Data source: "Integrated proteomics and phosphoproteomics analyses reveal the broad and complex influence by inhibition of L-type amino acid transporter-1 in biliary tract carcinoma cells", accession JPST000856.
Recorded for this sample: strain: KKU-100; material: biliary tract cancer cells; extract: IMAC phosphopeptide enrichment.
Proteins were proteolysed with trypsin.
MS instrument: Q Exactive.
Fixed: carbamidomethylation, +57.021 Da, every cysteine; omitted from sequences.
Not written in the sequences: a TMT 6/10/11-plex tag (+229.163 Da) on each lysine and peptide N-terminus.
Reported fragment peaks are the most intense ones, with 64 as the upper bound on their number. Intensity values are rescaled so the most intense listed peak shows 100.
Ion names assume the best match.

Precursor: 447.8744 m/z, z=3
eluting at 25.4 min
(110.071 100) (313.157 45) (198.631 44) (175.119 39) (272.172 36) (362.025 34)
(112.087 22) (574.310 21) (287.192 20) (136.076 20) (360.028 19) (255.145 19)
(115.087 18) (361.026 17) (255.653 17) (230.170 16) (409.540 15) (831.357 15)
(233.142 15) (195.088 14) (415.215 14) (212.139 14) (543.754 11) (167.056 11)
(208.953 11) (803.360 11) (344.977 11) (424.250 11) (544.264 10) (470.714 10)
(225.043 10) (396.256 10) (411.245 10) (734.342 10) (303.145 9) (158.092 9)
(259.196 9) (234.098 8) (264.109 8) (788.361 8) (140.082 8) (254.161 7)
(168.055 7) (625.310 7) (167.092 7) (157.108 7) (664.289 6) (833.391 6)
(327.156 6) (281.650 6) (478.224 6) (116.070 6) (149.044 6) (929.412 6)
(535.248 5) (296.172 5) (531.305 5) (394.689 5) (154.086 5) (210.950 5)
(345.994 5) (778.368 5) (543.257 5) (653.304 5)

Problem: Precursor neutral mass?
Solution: Using (m/z − 1.00728) × 3, the mass is 1340.601 Da.

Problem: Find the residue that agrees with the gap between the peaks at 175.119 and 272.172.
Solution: A gap of 97.053 fits proline (P), residue mass 97.053.

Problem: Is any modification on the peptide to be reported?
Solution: Yep: phosphorylation on S3.

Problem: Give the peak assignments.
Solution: 175.119: y(1) +R, 272.172: y(2) +P, 296.172: y(4)²⁺ +YR, 287.192: b(1) +G, 424.250: b(2) +H, 157.108: y(1)-H2O, 158.092: y(1)-NH3, 254.161: y(2)-H2O, 255.145: y(2)-NH3, 411.245: y(3)-NH3, 574.310: y(4)-NH3, 734.342: y(5)-NH3, 653.304: b(4)-H3PO4, 327.156: b(4)-H3PO4²⁺, 259.196: a(1), 396.256: a(2), 415.215: prec-H3PO4³⁺, 110.071: Imm-H, 112.087: Imm-R-NH3, 136.076: Imm-Y, 230.170: cleaved tag

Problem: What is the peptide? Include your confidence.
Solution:
1. GHS(ph)CYRPR [99%]

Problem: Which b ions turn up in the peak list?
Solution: b1 and b2.

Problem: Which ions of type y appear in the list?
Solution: y1, y2 and y4.

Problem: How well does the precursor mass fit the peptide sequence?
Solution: Error +0.1 ppm vs. calculated m/z 447.8743.

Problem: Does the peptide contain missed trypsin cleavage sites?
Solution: No, none.